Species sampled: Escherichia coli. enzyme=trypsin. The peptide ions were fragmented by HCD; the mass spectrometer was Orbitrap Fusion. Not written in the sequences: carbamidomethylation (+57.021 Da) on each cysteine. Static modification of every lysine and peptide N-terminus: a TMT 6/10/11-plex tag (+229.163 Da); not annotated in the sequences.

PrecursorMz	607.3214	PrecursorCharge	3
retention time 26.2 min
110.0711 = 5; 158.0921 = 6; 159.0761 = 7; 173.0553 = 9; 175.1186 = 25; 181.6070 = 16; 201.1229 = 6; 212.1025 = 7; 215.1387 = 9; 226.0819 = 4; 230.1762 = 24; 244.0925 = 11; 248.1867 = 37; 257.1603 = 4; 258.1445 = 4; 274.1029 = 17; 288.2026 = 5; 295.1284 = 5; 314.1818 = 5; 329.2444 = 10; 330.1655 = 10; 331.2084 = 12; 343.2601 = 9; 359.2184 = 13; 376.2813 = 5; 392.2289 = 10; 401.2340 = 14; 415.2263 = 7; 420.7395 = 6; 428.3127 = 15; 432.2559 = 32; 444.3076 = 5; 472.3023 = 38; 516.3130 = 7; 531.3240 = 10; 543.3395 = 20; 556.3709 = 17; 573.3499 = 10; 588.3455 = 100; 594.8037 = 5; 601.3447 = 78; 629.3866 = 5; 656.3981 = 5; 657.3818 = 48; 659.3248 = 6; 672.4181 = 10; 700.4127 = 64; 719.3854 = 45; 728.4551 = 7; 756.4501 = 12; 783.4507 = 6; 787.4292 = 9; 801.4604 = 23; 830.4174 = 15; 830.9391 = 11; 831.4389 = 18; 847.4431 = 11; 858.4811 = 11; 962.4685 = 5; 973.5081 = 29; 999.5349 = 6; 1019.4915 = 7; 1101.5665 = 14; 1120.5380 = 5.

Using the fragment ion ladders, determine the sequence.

With a charge of 3+, the precursor at m/z 607.3214 amounts to 1818.942 Da as a neutral molecule.

y ions: C-terminus first, starting mass water plus a proton (19.018):
y1 175.1186: +156.1008 = R
y ion 331.2084: +156.0898 = a mass that would fit R, or G + V
y ion 432.2559: +101.0475 = T
y ion 531.3240: +99.0681 = V
y ion 588.3455: +57.0215 = G
y ion 719.3854: +131.0399 = M
y ion 847.4431: +128.0577 = Q
y ion 962.4685: +115.0254 = D
y ion 1019.4915: +57.0230 = G
y ion 1120.5380: +101.0465 = T
Difference between MH+ and the last y ion: 699.41 = residues left unassigned

b-ion series, N-terminus onward, starting at 1.007 (a proton):
b2 472.3023: +471.2950 = a mass that would fit E + L/I, after taking off the terminal +229.16
b3 601.3447: +129.0424 = E
b4 700.4127: +99.0680 = V
b5 801.4604: +101.0477 = T
b6 858.4811: +57.0207 = G
b7 973.5081: +115.0270 = D
b8 1101.5665: +128.0584 = Q

What the steps support is <gap 471.2950>EVTGDQMGVT<gap 156.0898>R; they leave the rest open.

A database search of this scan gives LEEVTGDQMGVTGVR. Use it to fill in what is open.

471.2950 = [+229.1629]-LE (calculated 471.290)
156.0898 = GV (calculated 156.090)
The whole peptide comes to 1818.935 Da, against 1818.942 measured.

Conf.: 0.99
Fragment ions:
ion	m/z
y1-NH3	158.0921
internal-TG	159.0761
internal-GD	173.0553
y1	175.1186
internal-VT	201.1229
internal-DQ	244.0925
y2-NH3	257.1603
internal-VTG	258.1445
internal-TGD	274.1029
y3-NH3	314.1818
internal-EVT	330.1655
y3	331.2084
y4-NH3	415.2263
y4	432.2559
a2	444.3076
b2	472.3023
y5	531.3240
a3	573.3499
y6	588.3455
b3	601.3447
b4	700.4127
y7	719.3854
b5-H2O	783.4507
b5	801.4604
y8-NH3	830.4174
y8	847.4431
b6	858.4811
y9	962.4685
b7	973.5081
y10	1019.4915
b8	1101.5665
y11	1120.5380